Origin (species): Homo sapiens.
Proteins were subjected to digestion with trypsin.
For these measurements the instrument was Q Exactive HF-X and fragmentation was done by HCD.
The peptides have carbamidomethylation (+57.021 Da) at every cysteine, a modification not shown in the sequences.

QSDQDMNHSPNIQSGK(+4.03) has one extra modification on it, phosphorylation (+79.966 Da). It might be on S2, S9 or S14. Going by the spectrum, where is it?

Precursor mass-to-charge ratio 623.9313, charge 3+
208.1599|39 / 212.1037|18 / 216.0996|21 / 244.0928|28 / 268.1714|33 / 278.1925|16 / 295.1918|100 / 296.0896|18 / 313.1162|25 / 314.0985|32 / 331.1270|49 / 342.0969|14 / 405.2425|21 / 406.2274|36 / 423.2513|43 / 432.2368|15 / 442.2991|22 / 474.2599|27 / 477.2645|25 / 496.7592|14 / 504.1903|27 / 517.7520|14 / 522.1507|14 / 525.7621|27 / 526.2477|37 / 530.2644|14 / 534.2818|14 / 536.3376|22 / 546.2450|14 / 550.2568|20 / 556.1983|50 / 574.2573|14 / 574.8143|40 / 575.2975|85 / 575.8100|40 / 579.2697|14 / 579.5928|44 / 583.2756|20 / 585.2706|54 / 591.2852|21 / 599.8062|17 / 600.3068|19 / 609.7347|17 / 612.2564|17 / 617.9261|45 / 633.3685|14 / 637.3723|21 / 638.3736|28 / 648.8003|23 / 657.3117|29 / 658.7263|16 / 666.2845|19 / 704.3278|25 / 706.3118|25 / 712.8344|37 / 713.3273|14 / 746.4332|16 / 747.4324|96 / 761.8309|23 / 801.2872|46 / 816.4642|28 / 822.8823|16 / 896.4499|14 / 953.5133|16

S9 fits y3 at 295.1918, y4 at 423.2513 and y7 at 747.4324; the alternative, S14, fails to. Supporting ion data: b3 at 331.1270, y9^2 at 526.2477 and y12^2 at 706.3118. Fit: S9, not S2. The modification sits at S9, so the peptide is QSDQDMNHS(+79.97)PNIQSGK(+4.03).

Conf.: 99%
Annotated peaks: 295.1918 -> y3; 747.4324 -> y7; 556.1983 -> b5-H2O; 331.1270 -> b3; 801.2872 -> b7-H2O; 617.9261 -> precursor-H2O^3; 423.2513 -> y4; 208.1599 -> y2; 526.2477 -> y9^2; 406.2274 -> y4-NH3; 314.0985 -> b3-NH3; 657.3117 -> y12-H3PO4^2; 816.4642 -> y8-H3PO4; 244.0928 -> int DQ; 313.1162 -> b3-H2O; 706.3118 -> y12^2; 477.2645 -> y9-H3PO4^2; 761.8309 -> y13-NH3^2; 648.8003 -> y11^2; 536.3376 -> y5; 216.0996 -> b2; 405.2425 -> y4-H2O; 591.2852 -> precursor-H3PO4^3; 583.2756 -> y10^2; 600.3068 -> y11-H3PO4^2+i; 212.1037 -> int PN; 599.8062 -> y11-H3PO4^2; 953.5133 -> y9-H3PO4; 658.7263 -> b11-H2O^2; 534.2818 -> y10-H3PO4^2; 574.2573 -> y10-H2O^2